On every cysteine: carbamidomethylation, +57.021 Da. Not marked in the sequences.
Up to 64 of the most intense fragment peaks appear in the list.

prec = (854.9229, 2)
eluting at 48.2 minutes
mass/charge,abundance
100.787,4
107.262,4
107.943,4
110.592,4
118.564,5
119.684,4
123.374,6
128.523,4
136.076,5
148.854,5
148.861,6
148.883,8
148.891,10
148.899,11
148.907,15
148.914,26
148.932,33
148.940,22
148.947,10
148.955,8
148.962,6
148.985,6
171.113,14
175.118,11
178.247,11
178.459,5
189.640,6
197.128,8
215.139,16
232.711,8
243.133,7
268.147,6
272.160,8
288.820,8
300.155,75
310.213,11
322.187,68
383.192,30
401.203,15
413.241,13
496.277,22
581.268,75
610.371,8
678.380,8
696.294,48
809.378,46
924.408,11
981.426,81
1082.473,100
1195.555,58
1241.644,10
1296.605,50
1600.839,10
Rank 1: IGELTLTGDIN[Deamidated]GSDFR (almost certain, 99%)
PTMs: deamidation on N11; Elemental formula: C73H117N19O28; Precursor error: -0.2 ppm; Matched intensity: 69%; Bonds covered: 12 of 15; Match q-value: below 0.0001; Neutral mass: 1707.831 Da
Identified fragments:
- b2+, 171.11
- y1+, 175.12
- internal LT-H2O, 197.13
- internal LT, 215.14
- internal EL, 243.13
- a3+, 272.16
- b3+, 300.16
- y2+, 322.19
- internal GELT, 401.20
- b4+, 413.24
- b5-H2O+, 496.28
- y5+, 581.27
- y6+, 696.29
- y7+, 809.38
- y8+, 924.41
- y9+, 981.43
- y10+, 1082.47
- y11+, 1195.56
- y12+, 1296.61

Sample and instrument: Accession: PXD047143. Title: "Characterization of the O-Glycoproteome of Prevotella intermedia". Biological source: Prevotella intermedia ATCC 25611 = DSM 20706. Sample details: strain: ATCC 25611. The protein sample was treated with trypsin for digestion. Instrument | Orbitrap Fusion Lumos.